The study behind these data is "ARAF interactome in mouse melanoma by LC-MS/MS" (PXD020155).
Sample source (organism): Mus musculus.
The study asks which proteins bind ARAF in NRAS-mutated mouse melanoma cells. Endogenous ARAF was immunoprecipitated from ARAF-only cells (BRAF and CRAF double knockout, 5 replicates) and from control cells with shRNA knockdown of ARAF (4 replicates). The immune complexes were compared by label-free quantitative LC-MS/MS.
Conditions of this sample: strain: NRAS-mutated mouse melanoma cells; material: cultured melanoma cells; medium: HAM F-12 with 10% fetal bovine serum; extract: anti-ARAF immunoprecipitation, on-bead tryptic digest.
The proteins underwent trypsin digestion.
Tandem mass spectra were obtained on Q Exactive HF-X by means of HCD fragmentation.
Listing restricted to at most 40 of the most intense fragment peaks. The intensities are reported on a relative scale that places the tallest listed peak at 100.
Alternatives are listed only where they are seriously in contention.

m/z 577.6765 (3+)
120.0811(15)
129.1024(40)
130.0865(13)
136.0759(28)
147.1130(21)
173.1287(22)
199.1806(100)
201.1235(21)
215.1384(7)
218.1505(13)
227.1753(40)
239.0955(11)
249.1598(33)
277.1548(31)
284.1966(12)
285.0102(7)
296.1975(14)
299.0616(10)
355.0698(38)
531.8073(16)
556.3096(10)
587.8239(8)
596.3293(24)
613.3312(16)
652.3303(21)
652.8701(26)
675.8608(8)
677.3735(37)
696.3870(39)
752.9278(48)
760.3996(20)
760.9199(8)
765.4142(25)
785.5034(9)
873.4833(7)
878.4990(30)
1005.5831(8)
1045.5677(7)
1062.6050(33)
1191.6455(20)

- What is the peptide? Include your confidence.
  LILSLEGGYNLRALAK
Match confidence: 0.99
Lower-ranked matches: none

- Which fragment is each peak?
  129.1024: y1-18; 130.0865: y1-17; 136.0759: immonium Y; 147.1130: y1; 199.1806: a2; 201.1235: y2-17; 218.1505: y2; 227.1753: b2; 531.8073: y10^2+; 596.3293: y11^2+; 652.8701: y12^2+; 696.3870: y13^2+; 752.9278: y14^2+; 785.5034: y7; 1005.5831: y9; 1062.6050: y10; 1191.6455: y11

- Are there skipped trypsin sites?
  Missed sites: 1, after R12.

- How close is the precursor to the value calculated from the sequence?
  The expected m/z is 577.6770, making the error -0.8 ppm.

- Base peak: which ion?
  The identity of the m/z 199.1806 peak is a2: the first 2 residues (LI), charge 1+, minus CO.

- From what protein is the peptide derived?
  Protein deacetylase HDAC6 (Hdac6, Q9Z2V5), residues 377 to 392.